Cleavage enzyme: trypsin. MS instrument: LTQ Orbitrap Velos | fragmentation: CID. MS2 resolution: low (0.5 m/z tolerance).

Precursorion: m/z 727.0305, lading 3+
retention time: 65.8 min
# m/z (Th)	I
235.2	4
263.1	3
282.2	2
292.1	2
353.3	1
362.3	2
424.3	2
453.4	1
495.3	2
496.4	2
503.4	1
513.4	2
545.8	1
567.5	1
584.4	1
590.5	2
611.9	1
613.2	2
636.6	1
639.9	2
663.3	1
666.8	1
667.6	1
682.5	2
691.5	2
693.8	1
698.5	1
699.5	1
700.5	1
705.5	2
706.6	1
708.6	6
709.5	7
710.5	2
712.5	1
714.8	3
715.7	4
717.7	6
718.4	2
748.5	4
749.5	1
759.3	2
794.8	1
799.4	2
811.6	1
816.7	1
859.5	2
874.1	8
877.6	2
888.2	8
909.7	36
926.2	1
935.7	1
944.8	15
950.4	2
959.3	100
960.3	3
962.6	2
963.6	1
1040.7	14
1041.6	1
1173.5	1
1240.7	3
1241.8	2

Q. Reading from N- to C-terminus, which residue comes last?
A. K, that is, lysine.

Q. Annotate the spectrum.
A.
y17 2+ 959.3
y16 2+ 909.7
y18 2+ 1040.7
y15 2+ 874.1
a2 235.2
b2 263.1
y7 799.4
y8 962.6
y17 3+ 639.9
y8 M+1 963.6

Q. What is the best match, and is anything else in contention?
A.
* VYVADDALLEKYTTDAYTK - 99%

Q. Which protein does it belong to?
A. Alpha-subunit of electron transfer flavoprotein (etfA1, Q188I8), residues 70 to 88.

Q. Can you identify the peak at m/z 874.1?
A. Identity of m/z 874.1: y15 2+ - the last 15 residues (DDALLEKYTTDAYTK), charge 2+.

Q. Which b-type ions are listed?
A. b2.

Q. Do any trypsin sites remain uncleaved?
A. Yes: after K11 (1 in all).